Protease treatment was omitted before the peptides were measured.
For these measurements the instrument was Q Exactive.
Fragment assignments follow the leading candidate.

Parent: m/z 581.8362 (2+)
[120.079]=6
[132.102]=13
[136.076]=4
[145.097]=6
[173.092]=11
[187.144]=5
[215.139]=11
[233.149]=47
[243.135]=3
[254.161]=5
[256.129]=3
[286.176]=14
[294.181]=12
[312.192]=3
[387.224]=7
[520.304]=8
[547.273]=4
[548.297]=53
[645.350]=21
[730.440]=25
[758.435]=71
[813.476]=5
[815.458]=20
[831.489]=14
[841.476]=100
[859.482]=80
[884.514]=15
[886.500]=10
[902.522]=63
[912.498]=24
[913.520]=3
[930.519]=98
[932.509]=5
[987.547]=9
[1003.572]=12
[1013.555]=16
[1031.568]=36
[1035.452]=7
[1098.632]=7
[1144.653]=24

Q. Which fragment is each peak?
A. 120.08: immonium F | 132.10: y(1) | 145.10: TA-CO internal | 173.09: TA internal | 215.14: y(2)-H2O | 233.15: y(2) | 254.16: b(2) | 286.18: y(3)-H2O | 294.18: PLT-H2O internal | 312.19: PLT internal | 387.22: y(4)-H2O | 520.30: a(4) | 548.30: b(4) | 645.35: b(5) | 730.44: a(6) | 758.44: b(6) | 831.49: a(7) | 841.48: b(7)-H2O | 859.48: b(7) | 902.52: a(8) | 930.52: b(8) | 1003.57: a(9) | 1013.56: b(9)-H2O | 1031.57: b(9)

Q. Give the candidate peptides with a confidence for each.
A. RPFFPLTATL - 99%

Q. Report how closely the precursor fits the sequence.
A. The expected m/z is 581.8346, making the error +2.8 ppm.

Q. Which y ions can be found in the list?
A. y1 and y2.